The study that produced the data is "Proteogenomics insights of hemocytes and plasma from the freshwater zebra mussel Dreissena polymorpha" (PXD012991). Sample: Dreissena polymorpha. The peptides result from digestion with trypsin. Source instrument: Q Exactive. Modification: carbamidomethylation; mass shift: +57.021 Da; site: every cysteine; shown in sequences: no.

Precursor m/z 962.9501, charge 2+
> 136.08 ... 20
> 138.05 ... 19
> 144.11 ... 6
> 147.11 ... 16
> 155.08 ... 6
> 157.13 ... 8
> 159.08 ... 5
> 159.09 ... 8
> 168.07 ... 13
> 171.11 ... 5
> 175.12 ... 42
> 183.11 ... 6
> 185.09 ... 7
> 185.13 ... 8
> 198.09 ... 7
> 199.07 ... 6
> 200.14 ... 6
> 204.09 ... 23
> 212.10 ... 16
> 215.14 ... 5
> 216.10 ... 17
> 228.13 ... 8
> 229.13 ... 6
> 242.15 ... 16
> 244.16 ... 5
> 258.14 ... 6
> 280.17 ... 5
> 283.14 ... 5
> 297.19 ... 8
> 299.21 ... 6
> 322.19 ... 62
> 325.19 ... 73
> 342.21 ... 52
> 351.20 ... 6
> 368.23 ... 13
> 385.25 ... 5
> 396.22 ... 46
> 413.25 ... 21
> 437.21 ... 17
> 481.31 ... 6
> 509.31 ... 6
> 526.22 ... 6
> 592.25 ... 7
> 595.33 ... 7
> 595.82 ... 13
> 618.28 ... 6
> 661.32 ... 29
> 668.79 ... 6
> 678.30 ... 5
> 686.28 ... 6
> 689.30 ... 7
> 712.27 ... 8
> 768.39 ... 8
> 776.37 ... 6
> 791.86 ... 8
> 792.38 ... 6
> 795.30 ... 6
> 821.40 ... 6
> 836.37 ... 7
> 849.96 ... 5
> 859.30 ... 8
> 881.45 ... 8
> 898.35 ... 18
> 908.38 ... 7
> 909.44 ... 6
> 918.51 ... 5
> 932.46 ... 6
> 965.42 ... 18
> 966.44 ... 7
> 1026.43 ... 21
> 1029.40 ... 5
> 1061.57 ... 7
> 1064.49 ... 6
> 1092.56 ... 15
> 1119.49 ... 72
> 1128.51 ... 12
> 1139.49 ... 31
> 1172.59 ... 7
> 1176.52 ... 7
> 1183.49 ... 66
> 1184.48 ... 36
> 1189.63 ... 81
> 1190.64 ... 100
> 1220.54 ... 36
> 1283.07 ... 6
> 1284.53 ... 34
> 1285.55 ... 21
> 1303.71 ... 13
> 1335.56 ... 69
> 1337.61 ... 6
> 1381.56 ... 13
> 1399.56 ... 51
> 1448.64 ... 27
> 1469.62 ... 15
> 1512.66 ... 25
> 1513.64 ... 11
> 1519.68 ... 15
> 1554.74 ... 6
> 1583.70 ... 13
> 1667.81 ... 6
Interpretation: K[Carbamyl]GLAIDTPNLM[Oxidation]CDDFR [highly likely]
Modified residues: carbamylation on K1 and oxidation on M11
Calculated mass: 1923.8819 Da
Error: +2.0 ppm
Backbone bonds with an ion: 11 of 15
Protein: Asl1-like glycosyl hydrolase catalytic domain-containing protein (DPMN_048443, A0A9D4DA12)
Residues: 22-37
Species: Dreissena polymorpha
Stretches of unproven order: K1-G2, P8-L10, C12-D13
Peaks accounted for: 144.11: a1, 175.12: y1, 212.10: b2-NH3, 229.13: b2, 242.15: internal-GLA, 322.19: y2, 325.19: b3-NH3, 342.21: b3, 385.25: a4, 396.22: b4-NH3, 413.25: b4, 437.21: y3, 509.31: b5-NH3, 592.25: y9^2+, 712.27: y5, 795.30: y6-CH4SO, 859.30: y6, 1119.49: y9-CH4SO, 1183.49: y9, 1220.54: y10-CH4SO, 1284.53: y10, 1335.56: y11-CH4SO, 1381.56: y11-H2O, 1399.56: y11, 1448.64: y12-CH4SO, 1512.66: y12, 1519.68: y13-CH4SO